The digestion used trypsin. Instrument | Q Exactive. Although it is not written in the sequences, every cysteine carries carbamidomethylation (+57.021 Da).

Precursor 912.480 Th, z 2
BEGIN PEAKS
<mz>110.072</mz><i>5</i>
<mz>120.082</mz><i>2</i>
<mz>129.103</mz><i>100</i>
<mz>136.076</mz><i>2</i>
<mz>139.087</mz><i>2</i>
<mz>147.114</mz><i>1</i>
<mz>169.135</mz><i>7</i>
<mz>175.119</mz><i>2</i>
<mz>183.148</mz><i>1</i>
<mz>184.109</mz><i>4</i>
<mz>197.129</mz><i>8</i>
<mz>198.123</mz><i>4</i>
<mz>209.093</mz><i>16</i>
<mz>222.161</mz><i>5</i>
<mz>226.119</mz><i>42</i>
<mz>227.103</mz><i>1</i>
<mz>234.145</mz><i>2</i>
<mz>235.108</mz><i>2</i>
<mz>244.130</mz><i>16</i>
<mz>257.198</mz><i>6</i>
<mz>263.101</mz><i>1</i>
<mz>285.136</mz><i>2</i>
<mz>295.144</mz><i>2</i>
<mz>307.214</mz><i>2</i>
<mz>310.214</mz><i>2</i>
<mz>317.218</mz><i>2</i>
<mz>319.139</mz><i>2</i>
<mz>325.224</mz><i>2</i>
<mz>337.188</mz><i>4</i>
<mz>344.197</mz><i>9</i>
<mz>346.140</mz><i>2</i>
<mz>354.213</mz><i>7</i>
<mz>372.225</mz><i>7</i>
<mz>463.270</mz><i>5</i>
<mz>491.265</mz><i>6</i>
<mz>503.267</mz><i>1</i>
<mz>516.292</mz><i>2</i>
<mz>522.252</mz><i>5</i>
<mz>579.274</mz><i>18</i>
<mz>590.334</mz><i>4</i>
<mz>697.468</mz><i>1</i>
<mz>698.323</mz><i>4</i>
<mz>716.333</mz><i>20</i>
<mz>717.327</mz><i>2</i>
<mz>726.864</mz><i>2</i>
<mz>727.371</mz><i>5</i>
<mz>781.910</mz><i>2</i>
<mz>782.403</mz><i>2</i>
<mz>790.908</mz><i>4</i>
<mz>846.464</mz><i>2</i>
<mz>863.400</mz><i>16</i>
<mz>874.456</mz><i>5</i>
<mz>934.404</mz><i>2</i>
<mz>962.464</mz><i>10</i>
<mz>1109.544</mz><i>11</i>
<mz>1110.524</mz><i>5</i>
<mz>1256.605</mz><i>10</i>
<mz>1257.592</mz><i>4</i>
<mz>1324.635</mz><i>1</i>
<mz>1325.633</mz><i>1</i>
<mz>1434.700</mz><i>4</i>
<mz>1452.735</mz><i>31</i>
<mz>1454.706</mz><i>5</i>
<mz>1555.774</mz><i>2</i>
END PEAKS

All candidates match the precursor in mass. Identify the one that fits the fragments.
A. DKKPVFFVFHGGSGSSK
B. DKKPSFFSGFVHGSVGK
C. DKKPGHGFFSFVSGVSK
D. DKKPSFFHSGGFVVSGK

The answer is A, DKKPVFFVFHGGSGSSK. The b and y ions that match come to 14 for A, 7 for B, 8 for C and 7 for D.

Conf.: 0.99
Annotated peaks:
* 129.103 = y1-H2O
* 226.119 = b2-H2O
* 1452.735 = y14
* 716.333 = y8
* 579.274 = y7
* 244.130 = b2
* 863.400 = y9
* 1109.544 = y11
* 962.464 = y10
* 1256.605 = y12
* 344.197 = internal-PVF
* 197.129 = internal-PV
* 169.135 = internal-PV-CO
* 354.213 = b3-H2O
* 372.225 = b3
* 257.198 = internal-KK
* 491.265 = internal-PVFF
* 110.072 = H immonium
* 522.252 = y6
* 590.334 = internal-PVFFV
* 1434.700 = y14-H2O
* 790.908 = y15++
* 698.323 = y8-H2O
* 726.864 = y14++
* 325.224 = internal-KPV
* 782.403 = y15-NH3++
* 781.910 = y15-H2O++
* 295.144 = internal-FF
* 285.136 = internal-FH
* 234.145 = y2
* 120.082 = F immonium
* 147.114 = y1
* 227.103 = b2-NH3